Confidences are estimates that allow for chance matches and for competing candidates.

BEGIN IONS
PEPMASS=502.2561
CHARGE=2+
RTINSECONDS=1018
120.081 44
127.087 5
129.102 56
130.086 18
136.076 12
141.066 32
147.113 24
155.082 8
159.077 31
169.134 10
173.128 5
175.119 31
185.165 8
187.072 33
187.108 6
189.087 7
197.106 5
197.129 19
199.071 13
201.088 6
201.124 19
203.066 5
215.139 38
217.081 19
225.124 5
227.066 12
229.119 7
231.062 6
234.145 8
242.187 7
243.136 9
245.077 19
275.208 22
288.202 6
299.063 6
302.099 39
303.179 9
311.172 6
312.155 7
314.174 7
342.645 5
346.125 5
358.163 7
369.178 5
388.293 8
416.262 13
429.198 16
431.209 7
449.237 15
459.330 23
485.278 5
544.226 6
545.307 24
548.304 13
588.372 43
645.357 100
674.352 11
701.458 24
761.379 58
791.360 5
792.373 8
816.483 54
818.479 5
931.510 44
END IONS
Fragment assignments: 175.119 [y1]; 303.179 [y2]; 416.262 [y3]; 545.307 [y4]; 674.352 [y5]; 761.379 [y6]; 243.136 [b2]; 225.124 [b2-18]; 312.155 [b3-18]; 215.139 [a2]
Best hit: ELSEQ[+0.9840]IQR
Conf.: secure, 99%
PTMs: deamidation on Q5
Chemical formula: C41H70N12O17
Calculated mass: 1002.4982 Da
Error: -0.5 ppm
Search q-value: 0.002
Protein: Ezrin (EZR, P15311)
Organism: Homo sapiens
Measured neutral mass: 1002.498 Da
Stretches of unproven order: E1-L2

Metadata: Taxonomy: Homo sapiens. Sample conditions: material: laser-microdissected glomeruli (FFPE kidney biopsy). The protease here was trypsin.